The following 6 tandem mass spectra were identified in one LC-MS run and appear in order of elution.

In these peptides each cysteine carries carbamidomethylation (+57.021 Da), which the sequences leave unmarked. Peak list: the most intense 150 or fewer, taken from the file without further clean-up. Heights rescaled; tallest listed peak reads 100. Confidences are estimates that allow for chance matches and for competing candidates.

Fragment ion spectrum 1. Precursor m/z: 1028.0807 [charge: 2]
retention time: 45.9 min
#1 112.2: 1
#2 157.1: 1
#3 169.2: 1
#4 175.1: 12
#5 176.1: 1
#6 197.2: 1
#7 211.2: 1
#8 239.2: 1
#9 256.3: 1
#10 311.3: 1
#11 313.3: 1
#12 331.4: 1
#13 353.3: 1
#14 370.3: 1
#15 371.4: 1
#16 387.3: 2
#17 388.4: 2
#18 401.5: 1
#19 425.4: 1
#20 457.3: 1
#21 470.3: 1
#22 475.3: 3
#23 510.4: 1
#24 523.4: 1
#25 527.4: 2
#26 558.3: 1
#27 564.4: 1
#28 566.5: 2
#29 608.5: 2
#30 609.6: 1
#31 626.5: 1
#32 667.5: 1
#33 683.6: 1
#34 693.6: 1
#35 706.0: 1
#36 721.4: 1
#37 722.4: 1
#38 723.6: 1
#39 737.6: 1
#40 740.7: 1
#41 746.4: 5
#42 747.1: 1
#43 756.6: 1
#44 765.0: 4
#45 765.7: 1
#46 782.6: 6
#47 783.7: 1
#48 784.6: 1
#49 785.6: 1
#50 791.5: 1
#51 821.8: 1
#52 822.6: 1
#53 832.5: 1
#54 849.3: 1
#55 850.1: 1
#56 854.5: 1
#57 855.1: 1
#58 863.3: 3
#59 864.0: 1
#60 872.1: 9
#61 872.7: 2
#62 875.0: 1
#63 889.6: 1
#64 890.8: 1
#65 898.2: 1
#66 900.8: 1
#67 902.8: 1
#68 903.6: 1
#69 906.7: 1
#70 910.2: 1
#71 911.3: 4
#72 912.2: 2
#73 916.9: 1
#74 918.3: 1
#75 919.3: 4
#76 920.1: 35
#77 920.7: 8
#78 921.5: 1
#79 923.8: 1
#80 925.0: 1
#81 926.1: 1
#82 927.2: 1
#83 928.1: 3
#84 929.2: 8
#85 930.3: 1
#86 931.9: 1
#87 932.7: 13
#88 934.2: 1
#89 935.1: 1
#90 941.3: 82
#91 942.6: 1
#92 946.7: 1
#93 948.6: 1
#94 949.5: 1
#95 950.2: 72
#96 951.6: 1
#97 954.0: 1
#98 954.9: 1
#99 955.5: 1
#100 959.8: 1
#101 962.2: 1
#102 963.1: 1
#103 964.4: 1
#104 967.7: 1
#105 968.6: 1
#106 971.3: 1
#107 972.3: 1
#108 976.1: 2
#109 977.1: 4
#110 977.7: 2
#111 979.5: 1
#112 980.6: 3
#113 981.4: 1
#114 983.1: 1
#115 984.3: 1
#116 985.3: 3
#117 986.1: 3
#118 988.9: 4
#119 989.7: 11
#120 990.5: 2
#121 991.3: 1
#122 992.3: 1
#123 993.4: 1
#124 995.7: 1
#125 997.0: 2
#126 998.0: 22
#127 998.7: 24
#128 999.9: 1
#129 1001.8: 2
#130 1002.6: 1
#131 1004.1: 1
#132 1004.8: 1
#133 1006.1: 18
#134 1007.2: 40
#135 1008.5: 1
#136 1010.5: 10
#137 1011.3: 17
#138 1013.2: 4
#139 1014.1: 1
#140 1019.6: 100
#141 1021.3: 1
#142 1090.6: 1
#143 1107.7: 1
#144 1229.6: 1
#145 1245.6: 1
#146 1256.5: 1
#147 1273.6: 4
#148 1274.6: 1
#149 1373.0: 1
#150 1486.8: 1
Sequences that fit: {"RVGGSTYQVPVEVRPVRR": "99%"}
Assignments:
175.1,y1
527.4,y4
765.0,b14^2
782.6,y6
783.7,y6 isotope
872.1,y15^2
941.3,b17^2 or y17-H2O^2
950.2,y17^2
1010.5,y8
1019.6,parent-H2O^2
1273.6,b12
1274.6,b12 isotope

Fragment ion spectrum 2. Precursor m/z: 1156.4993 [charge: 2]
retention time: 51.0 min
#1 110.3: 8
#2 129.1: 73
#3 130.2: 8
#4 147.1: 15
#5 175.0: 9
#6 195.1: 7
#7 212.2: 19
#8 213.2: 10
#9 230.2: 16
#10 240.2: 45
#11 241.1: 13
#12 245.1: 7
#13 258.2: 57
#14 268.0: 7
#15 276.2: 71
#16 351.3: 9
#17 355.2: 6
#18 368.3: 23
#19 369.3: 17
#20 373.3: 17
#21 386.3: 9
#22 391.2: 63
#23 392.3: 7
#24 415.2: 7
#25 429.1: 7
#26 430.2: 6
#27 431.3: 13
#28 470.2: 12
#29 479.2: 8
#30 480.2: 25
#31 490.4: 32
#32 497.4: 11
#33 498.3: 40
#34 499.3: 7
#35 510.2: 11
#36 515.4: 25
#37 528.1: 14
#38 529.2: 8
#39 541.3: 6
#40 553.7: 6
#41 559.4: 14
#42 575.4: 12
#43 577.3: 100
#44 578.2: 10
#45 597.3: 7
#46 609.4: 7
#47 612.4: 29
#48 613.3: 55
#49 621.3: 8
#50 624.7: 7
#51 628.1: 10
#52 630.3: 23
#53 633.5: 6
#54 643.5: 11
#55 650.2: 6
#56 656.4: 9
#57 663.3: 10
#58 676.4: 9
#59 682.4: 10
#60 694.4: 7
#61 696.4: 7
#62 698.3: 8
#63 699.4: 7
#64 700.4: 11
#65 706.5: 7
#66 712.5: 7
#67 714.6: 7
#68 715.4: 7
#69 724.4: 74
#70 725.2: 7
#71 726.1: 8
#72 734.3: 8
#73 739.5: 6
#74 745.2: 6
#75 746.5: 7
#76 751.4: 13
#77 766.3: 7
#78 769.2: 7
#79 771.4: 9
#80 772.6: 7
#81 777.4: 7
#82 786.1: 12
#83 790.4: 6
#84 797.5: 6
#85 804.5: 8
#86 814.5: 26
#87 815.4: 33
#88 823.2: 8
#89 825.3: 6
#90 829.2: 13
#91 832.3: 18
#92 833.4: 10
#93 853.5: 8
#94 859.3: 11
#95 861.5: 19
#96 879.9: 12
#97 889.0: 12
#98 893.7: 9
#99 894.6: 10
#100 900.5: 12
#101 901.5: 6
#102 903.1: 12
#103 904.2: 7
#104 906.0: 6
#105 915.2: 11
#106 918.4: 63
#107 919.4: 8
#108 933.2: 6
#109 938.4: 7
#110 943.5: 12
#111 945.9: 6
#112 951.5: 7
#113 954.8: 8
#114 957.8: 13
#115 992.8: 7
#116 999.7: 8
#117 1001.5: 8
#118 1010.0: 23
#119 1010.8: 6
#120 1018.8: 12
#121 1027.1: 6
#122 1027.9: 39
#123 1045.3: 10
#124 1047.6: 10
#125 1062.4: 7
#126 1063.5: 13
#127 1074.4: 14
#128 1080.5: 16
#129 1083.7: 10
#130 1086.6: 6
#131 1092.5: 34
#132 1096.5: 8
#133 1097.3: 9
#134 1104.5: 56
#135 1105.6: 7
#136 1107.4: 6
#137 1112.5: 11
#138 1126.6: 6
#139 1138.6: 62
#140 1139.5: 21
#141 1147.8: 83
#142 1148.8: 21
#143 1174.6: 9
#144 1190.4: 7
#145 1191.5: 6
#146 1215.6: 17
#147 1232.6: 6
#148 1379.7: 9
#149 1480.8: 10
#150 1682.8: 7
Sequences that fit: {"QEKEDSDTFQGEGHFSVDEK": "99%"}
Assignments:
129.1,y1-H2O
147.1,y1
230.2,a2
240.2,b2-H2O
258.2,b2
276.2,y2
368.3,b3-H2O
386.3,b3
391.2,y3
392.3,y3 isotope
490.4,y4
498.3,b4-NH3
499.3,b4-NH3 isotope
515.4,b4
577.3,y5
578.2,y5 isotope
612.4,b5-H2O
613.3,b5-NH3
630.3,b5
700.4,b6-NH3
706.5,y6-H2O
724.4,y6
725.2,y6 isotope
804.5,a7
815.4,b7-NH3
832.3,b7
833.4,b7 isotope
861.5,y7
900.5,y8-H2O
918.4,y8
919.4,y8 isotope
1027.9,y18^2
1047.6,y9
1062.4,b9-H2O
1063.5,b9-NH3
1080.5,b9
1083.7,b19^2 or y19-H2O^2
1092.5,y19^2
1104.5,y10
1105.6,y10 isotope
1147.8,parent-H2O^2
1232.6,y11
1379.7,y12
1480.8,y13
1682.8,y15

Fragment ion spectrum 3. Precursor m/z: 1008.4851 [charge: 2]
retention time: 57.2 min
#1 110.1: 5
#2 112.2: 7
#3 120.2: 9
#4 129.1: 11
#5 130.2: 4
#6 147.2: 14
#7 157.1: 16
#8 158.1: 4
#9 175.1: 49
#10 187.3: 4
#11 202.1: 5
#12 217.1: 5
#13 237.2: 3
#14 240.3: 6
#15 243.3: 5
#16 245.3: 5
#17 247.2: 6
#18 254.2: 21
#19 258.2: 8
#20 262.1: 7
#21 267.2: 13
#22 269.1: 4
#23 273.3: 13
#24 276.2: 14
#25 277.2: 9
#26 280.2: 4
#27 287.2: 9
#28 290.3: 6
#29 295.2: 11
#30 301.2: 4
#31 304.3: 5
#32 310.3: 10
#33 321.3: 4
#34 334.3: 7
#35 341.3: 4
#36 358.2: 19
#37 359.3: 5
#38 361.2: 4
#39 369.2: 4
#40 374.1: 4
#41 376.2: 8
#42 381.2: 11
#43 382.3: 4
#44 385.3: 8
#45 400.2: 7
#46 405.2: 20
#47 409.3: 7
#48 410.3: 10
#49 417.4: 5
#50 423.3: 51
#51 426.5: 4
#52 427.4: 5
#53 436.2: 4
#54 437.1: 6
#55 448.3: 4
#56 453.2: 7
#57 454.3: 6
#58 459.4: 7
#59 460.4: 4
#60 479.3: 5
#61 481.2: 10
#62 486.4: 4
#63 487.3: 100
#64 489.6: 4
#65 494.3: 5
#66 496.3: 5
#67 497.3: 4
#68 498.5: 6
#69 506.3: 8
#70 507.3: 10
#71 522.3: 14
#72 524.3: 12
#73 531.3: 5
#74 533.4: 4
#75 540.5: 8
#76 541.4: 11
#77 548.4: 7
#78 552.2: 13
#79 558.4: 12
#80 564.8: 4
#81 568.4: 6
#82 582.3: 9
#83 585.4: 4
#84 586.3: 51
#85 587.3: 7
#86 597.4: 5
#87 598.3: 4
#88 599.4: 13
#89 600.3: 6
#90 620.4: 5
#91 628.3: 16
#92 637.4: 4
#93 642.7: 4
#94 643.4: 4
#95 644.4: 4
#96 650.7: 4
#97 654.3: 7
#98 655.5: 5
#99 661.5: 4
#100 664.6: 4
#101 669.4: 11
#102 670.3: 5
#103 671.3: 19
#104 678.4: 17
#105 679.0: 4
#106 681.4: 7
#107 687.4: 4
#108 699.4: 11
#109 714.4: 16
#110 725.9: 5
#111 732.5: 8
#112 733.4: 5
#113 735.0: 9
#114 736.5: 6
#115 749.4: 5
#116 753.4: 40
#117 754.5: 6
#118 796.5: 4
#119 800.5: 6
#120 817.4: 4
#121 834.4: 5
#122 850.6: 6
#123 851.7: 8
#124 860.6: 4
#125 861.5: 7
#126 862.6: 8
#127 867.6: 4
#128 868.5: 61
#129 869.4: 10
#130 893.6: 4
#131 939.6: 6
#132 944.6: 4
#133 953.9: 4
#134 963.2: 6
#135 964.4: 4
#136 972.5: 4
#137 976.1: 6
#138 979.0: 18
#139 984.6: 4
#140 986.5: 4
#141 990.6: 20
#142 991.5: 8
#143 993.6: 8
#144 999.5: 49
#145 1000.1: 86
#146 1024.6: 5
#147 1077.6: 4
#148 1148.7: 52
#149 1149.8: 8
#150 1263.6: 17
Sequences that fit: {"RPSLSPDDAGCQALMIER": "99%"}
Assignments:
129.1,a1
157.1,y1-H2O
175.1,y1
237.2,b2-NH3
254.2,b2
287.2,y2-NH3
304.3,y2
341.3,b3
400.2,y3-NH3
417.4,y3
436.2,b4-H2O
524.3,b5-NH3
531.3,y4-NH3
541.4,b5
548.4,y4
620.4,b6-H2O
661.5,y5
678.4,b13^2
714.4,y6-H2O
732.5,y6
735.0,b14^2
753.4,b7
754.5,b7 isotope
868.5,b8
869.4,b8 isotope
999.5,parent-H2O^2
1148.7,y10
1149.8,y10 isotope
1263.6,y11

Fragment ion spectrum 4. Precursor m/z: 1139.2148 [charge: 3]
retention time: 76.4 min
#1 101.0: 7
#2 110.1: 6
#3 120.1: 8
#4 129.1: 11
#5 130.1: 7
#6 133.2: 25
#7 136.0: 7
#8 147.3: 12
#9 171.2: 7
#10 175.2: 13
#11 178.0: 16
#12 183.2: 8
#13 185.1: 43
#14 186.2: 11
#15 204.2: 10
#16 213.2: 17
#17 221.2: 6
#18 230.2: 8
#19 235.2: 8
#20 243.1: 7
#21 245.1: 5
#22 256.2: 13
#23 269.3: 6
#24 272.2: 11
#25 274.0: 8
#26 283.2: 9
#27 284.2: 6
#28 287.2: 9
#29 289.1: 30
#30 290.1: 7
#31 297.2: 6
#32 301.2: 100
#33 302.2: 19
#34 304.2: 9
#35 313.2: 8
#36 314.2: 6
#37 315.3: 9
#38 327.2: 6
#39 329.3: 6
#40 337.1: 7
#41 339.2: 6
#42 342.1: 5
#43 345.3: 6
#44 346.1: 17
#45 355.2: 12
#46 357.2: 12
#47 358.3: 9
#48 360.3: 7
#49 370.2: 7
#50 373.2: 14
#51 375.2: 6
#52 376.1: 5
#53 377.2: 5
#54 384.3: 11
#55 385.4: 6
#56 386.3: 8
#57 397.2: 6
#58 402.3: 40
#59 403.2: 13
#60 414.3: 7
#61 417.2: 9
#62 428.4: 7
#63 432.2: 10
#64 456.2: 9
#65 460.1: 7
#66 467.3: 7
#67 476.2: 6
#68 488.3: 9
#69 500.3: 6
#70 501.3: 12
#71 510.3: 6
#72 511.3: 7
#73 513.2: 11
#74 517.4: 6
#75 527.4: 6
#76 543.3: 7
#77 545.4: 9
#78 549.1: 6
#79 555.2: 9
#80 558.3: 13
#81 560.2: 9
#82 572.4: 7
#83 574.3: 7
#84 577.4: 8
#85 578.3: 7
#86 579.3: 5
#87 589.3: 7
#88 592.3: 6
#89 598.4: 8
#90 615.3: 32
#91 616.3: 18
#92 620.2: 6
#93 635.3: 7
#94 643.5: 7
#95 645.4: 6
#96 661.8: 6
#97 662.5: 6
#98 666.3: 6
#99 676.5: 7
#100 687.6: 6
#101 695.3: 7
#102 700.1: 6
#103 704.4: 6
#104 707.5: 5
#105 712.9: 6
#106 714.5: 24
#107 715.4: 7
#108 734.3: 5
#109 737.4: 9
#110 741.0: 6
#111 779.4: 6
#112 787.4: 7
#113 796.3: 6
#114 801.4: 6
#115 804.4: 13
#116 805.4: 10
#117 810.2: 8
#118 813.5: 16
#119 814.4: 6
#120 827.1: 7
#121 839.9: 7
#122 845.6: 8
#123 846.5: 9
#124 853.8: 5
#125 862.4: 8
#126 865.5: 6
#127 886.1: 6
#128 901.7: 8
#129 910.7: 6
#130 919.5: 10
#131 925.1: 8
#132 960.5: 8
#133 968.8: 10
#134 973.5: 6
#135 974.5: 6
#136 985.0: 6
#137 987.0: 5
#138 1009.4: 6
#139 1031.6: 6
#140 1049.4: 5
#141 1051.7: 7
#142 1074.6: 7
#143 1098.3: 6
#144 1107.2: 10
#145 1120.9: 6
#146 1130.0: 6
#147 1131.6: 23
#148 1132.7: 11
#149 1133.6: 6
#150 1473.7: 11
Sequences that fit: {"VICQGFTGSLGTFHSEQAIAYGTQM[Oxidation]VGGVTPGK with an M+1 precursor": "90%"}
Assignments:
110.1,immonium H
120.1,immonium F
136.0,immonium Y
147.3,y1
185.1,a2
204.2,y2
213.2,b2
283.2,y3-H2O
301.2,y3
345.3,a3
355.2,b3-H2O
373.2,b3
384.3,y4-H2O
402.3,y4
403.2,y4 isotope
501.3,y5 or b4
558.3,b5 or y6
615.3,y7
714.5,y8
715.4,y8 isotope
846.5,b8-NH3

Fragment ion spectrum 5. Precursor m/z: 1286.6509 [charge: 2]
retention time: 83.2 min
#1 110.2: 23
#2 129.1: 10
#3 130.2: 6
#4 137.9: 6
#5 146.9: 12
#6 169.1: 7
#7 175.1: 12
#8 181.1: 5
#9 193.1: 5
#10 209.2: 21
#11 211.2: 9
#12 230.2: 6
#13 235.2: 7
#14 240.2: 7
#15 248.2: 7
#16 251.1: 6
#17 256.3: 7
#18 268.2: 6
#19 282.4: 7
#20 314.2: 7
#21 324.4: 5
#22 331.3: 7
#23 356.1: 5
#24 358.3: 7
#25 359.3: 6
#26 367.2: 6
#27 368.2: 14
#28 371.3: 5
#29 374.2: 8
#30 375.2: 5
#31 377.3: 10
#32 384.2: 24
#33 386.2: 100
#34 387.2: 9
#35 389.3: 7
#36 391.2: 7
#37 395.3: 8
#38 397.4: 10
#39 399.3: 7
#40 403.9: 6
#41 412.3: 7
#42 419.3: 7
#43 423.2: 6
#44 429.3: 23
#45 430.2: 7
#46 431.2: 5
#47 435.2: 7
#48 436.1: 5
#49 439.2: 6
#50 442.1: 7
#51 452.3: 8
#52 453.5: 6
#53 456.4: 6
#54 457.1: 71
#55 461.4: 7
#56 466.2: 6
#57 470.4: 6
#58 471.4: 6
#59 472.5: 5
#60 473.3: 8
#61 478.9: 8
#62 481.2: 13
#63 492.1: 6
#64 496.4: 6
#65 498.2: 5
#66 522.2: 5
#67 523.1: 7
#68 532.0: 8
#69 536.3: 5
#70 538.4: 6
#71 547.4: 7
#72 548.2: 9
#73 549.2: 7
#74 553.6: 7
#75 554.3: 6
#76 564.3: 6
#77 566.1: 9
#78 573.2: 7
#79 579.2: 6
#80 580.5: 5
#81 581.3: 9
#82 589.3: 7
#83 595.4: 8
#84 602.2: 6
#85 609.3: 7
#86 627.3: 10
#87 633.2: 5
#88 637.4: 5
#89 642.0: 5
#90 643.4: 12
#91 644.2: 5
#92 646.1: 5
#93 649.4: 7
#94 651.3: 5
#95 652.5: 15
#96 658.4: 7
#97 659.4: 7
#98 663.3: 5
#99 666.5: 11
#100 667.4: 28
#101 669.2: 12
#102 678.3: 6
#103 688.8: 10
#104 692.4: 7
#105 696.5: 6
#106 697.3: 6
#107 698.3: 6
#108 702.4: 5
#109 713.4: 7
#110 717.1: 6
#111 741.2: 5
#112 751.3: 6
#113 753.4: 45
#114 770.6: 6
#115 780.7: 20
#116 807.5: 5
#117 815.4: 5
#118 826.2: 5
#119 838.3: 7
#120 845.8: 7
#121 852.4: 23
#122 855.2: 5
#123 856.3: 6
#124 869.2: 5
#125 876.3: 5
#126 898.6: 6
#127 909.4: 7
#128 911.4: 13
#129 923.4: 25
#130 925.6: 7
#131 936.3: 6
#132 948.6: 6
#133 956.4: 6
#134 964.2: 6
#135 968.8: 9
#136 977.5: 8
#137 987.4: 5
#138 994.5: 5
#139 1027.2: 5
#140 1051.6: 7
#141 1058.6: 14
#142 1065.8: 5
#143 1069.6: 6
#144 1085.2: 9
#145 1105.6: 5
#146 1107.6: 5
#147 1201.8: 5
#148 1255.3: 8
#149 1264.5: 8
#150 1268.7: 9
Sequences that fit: {"TFHAPLIMGTPGLELAAVSSSDETK": "99%"}
Assignments:
110.2,immonium H
129.1,y1-H2O
146.9,y1
248.2,y2
358.3,a3
368.2,b3-H2O
377.3,y3
386.2,b3
387.2,b3 isotope
429.3,a4
439.2,b4-H2O
457.1,b4
536.3,b5-H2O
554.3,b5
579.2,y5
666.5,y6 or y13-H2O^2
667.4,b6
753.4,y7
780.7,b7
852.4,y8
911.4,b8
923.4,y9
994.5,y10
1051.6,b10-H2O
1058.6,y21^2
1069.6,b10
1085.2,y22-H2O^2
1107.6,y11

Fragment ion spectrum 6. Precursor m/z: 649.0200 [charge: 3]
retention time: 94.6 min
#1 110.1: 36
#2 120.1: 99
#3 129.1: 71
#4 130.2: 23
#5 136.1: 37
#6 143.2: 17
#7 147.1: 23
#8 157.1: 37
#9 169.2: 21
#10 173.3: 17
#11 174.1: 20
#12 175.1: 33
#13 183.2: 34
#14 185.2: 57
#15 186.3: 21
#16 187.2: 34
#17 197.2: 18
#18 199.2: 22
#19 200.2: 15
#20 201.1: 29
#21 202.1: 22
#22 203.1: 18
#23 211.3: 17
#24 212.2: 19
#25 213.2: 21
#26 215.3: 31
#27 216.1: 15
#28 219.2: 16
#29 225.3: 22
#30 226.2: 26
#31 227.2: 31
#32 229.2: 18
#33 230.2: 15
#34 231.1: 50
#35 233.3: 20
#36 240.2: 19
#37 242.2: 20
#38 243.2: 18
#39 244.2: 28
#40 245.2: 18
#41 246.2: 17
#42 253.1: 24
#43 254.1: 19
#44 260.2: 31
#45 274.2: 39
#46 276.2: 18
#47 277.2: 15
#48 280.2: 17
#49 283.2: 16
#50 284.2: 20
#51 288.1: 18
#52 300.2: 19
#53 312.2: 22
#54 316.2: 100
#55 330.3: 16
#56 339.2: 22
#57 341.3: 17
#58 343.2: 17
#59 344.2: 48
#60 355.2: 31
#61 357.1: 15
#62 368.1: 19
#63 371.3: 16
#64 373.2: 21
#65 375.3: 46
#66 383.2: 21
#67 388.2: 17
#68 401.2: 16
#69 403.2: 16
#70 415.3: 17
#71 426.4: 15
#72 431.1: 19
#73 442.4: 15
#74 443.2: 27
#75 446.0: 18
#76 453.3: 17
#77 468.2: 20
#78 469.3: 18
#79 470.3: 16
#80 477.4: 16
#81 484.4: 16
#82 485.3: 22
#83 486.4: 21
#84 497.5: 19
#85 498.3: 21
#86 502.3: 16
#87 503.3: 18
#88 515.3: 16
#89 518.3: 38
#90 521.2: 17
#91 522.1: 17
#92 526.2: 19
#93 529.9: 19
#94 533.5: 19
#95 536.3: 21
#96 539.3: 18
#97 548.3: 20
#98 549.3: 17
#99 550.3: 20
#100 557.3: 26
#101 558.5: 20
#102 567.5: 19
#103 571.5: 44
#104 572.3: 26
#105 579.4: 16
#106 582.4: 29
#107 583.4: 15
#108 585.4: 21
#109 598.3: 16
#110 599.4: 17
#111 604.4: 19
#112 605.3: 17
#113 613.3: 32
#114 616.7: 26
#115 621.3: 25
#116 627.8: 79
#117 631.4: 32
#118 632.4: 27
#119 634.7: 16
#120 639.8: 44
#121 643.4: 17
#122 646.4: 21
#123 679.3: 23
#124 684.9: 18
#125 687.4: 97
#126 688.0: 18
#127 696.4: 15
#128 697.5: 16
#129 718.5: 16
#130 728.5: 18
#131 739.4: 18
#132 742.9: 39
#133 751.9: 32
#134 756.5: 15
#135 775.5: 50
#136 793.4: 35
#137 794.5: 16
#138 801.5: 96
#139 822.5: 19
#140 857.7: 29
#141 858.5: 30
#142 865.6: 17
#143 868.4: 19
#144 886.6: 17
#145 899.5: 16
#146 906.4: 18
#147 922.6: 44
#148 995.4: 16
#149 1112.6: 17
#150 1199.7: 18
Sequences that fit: {"[Acetyl]-MGLVEPLKELFKDEVR": "99%"}
Assignments:
120.1,immonium F
157.1,y1-H2O
174.1,b1
175.1,y1
231.1,b2
274.2,y2
316.2,a3
344.2,b3
403.2,y3
443.2,b4
518.3,y4
582.4,y9^2
646.4,y5
687.4,y11^2
751.9,y12^2
793.4,y6
794.5,y6 isotope
801.5,y13^2
906.4,y7

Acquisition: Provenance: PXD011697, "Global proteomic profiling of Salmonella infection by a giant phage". The sample: organism: Salmonella enterica serovar Typhimurium; material: cells; medium: M9CA medium with glucose. Protease for the digest: trypsin. Which instrument? Orbitrap Fusion Lumos. Expect fragment mass errors of up to 0.5 m/z.